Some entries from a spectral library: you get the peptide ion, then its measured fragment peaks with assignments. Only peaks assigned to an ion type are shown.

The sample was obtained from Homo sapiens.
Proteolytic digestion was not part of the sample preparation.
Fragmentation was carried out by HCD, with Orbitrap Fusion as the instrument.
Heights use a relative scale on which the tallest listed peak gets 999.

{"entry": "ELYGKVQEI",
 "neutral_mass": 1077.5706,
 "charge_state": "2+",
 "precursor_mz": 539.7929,
 "msms": [[84.044, 252, "E-H2O immonium"], [84.081, 133, "K-NH3 immonium"], [86.096, 999, "L/I immonium"], [101.071, 137, "Q immonium"], [102.055, 117, "a1"], [132.102, 280, "y1"], [136.076, 662, "Y immonium"], [186.124, 145, "int(GK)"], [215.139, 483, "a2"], [225.124, 85, "b2-H2O"], [228.134, 68, "int(VQ)"], [240.098, 44, "int(QE-H2O)"], [243.134, 359, "b2"], [258.109, 49, "int(QE)"], [261.145, 96, "y2"], [349.188, 73, "int(YGK)"], [357.177, 33, "int(VQE)"], [371.193, 57, "y3-H2O"], [388.188, 77, "b3-H2O"], [389.203, 45, "y3"], [410.218, 33, "y7-NH3++"], [418.730, 156, "y7++"], [445.210, 29, "b4-H2O"], [448.256, 85, "int(YGKV)"], [465.241, 76, "b8-H2O++"], [474.246, 34, "b8++"], [488.271, 49, "y4"], [530.793, 130, "p-H2O++"], [573.303, 30, "b5-H2O"], [616.368, 43, "y5"], [656.363, 52, "y6-NH3"], [672.372, 110, "b6-H2O"], [673.388, 365, "y6"], [800.431, 178, "b7-H2O"], [818.439, 62, "b7"], [836.452, 428, "y7"], [929.474, 231, "b8-H2O"], [947.492, 56, "b8"]]}
Conf.: 0.99

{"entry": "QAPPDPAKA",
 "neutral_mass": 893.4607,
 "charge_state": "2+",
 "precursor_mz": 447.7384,
 "msms": [[84.044, 72, "Q-NH3 immonium"], [84.080, 202, "K-NH3 immonium"], [90.055, 38, "y1"], [101.071, 79, "a1"], [141.102, 89, "int(AP-CO)"], [167.118, 23, "int(PP-CO)"], [169.097, 90, "int(AP)"], [172.108, 300, "a2"], [182.092, 243, "b2-H2O"], [183.076, 52, "b2-NH3"], [185.092, 20, "int(PD-CO)"], [195.113, 30, "int(PP)"], [200.103, 247, "b2"], [200.139, 87, "y2-H2O"], [201.123, 45, "y2-NH3"], [213.087, 143, "int(PD)"], [218.150, 234, "y2"], [280.129, 81, "b3-NH3"], [284.125, 42, "int(DPA)"], [289.186, 48, "y3"], [297.156, 29, "b3"], [297.192, 119, "int(PAK)"], [299.663, 36, "y6++"], [310.140, 489, "int(PPD)"], [339.676, 26, "y7-NH3++"], [348.190, 677, "y7++"], [381.177, 66, "int(APPD)"], [386.240, 559, "y4"], [394.207, 19, "b4"], [394.700, 41, "b8-NH3++"], [407.192, 31, "int(PPDP)"], [438.732, 999, "p-H2O++"], [478.229, 148, "int(PPDPA)"], [491.225, 255, "b5-H2O"], [501.267, 55, "y5"], [509.233, 26, "b5"], [509.272, 37, "int(PDPAK)"], [598.319, 278, "y6"], [606.326, 125, "int(PPDPAK)"], [659.313, 34, "b7-H2O"], [695.372, 816, "y7"]]}
Conf.: 0.99

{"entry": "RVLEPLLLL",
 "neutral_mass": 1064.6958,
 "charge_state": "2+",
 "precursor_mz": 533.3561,
 "msms": [[84.044, 21, "E-H2O immonium"], [86.096, 947, "L/I immonium"], [112.087, 13, "R-NH3 immonium"], [132.102, 97, "y1"], [183.149, 18, "int(PL-CO)"], [211.144, 13, "int(PL)"], [227.175, 36, "y2-H2O"], [239.150, 19, "b2-NH3"], [245.186, 260, "y2"], [256.176, 10, "b2"], [298.182, 15, "b5++"], [352.235, 10, "b3-NH3"], [354.724, 10, "b6++"], [358.269, 14, "y3"], [369.261, 21, "b3"], [411.266, 183, "b7++"], [467.808, 455, "b8++"], [470.309, 30, "a4"], [481.276, 40, "b4-NH3"], [498.303, 193, "b4"], [524.351, 45, "p-H2O++"], [568.408, 28, "y5"], [578.329, 21, "b5-NH3"], [595.357, 66, "b5"], [680.445, 210, "a6"], [690.428, 12, "b6-H2O"], [691.414, 19, "b6-NH3"], [708.440, 476, "b6"], [793.528, 259, "a7"], [821.523, 999, "b7"], [906.612, 31, "a8"], [934.607, 128, "b8"]]}
Conf.: 0.99

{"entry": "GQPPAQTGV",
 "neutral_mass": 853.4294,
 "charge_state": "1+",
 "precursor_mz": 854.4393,
 "msms": [[141.102, 13, "int(PA-CO)"], [159.076, 12, "int(TG)"], [167.117, 15, "int(PP-CO)"], [169.097, 32, "int(PA)"], [186.087, 45, "b2"], [195.112, 24, "int(PP)"], [200.102, 21, "int(AQ)"], [266.149, 73, "int(PPA)"], [276.156, 11, "y3"], [283.140, 10, "b3"], [297.155, 78, "int(PAQ)"], [394.208, 89, "int(QPPA)"], [404.213, 11, "y4"], [451.229, 15, "b5"], [495.255, 32, "int(PPAQT)"], [552.277, 17, "int(PPAQTG)"], [554.293, 13, "y6-H2O"], [572.304, 57, "y6"], [579.288, 39, "b6"], [651.346, 37, "y7-H2O"], [652.332, 12, "y7-NH3"], [669.356, 999, "y7"], [680.336, 37, "b7"], [836.424, 19, "p-H2O"], [837.404, 11, "p-NH3"]]}
Conf.: 0.99